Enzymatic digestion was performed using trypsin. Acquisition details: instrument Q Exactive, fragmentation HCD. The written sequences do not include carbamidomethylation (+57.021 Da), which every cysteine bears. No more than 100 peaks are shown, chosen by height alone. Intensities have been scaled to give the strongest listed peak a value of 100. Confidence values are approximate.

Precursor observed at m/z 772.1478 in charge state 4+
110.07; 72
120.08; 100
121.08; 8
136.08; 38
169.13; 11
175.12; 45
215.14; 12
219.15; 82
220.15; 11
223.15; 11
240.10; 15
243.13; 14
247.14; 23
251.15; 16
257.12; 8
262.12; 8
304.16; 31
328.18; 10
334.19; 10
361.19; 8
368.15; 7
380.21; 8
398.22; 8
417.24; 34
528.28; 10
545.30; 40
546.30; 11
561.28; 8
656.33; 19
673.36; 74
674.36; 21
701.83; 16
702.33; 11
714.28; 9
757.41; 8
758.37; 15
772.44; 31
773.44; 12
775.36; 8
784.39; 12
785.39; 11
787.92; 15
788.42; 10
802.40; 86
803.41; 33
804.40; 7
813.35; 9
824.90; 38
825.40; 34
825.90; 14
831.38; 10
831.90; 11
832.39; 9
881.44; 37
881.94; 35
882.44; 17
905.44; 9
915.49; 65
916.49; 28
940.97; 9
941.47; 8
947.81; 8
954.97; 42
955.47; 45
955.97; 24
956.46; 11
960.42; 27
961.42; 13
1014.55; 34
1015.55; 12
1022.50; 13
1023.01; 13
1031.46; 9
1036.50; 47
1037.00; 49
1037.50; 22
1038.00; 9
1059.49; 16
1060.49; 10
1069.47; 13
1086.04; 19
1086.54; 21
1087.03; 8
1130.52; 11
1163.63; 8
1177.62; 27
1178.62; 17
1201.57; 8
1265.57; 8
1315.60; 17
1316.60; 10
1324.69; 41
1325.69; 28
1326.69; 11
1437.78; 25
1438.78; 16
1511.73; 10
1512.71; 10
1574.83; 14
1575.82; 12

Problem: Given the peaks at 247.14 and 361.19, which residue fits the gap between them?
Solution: The match is asparagine (N): gap 114.05, residue mass 114.04.

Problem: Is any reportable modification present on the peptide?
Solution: No, none.

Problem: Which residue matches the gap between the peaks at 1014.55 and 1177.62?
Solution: The difference is 163.07, which corresponds to tyrosine (Y), residue mass 163.06.

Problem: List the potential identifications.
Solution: VFNFDHAEVAANPVHLFYVLEQQIER
Confidence: 99%

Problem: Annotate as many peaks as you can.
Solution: 175.12: y1+, 304.16: y2+, 417.24: y3+, 545.30: y4+, 673.36: y5+, 802.40: y6+, 915.49: y7+, 1014.55: y8+, 1177.62: y9+, 1324.69: y10+, 1437.78: y11+, 1574.83: y12+, 787.92: y12++, 247.14: b2+, 361.19: b3+, 831.38: b7+, 960.42: b8+, 1059.49: b9+, 1130.52: b10+, 1201.57: b11+, 1315.60: b12+, 1511.73: b14+, 824.90: b15++, 881.44: b16++, 954.97: b17++, 1036.50: b18++, 1086.04: b19++, 528.28: y4-NH3+, 656.33: y5-NH3+, 328.18: y5-H2O++, 784.39: y6-H2O+, 219.15: a2+, 215.14: internal LE-CO, 223.15: internal HL-CO, 243.13: internal LE, 251.15: internal HL, 257.12: internal QQ, 262.12: internal FN, 334.19: internal PVH, 398.22: internal HLF, 561.28: internal HLFY, 110.07: imm H, 120.08: imm F, 136.08: imm Y, 121.08: imm F M+1, 220.15: a2+ M+1, 546.30: y4+ M+1, 674.36: y5+ M+1, 788.42: y12++ M+1, 803.41: y6+ M+1, 804.40: y6+ M+2, 825.40: b15++ M+1, 825.90: b15++ M+2, 881.94: b16++ M+1, 882.44: b16++ M+2, 916.49: y7+ M+1, 955.47: b17++ M+1, 955.97: b17++ M+2, 961.42: b8+ M+1, 1015.55: y8+ M+1, 1037.00: b18++ M+1, 1037.50: b18++ M+2, 1038.00: b18++ M+3, 1060.49: b9+ M+1, 1086.54: b19++ M+1, 1178.62: y9+ M+1, 1316.60: b12+ M+1, 1325.69: y10+ M+1, 1326.69: y10+ M+2, 1438.78: y11+ M+1

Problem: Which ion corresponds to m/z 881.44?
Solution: m/z 881.44: b16++, the first 16 residues (VFNFDHAEVAANPVHL), charge 2+.

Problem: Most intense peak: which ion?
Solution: The peak at m/z 120.08 comes from imm F, that is, the immonium ion of phenylalanine.

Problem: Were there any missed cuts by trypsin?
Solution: No, none.

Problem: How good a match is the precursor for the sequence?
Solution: The theoretical value, m/z 772.1437, yields a relative error of +5.3 ppm.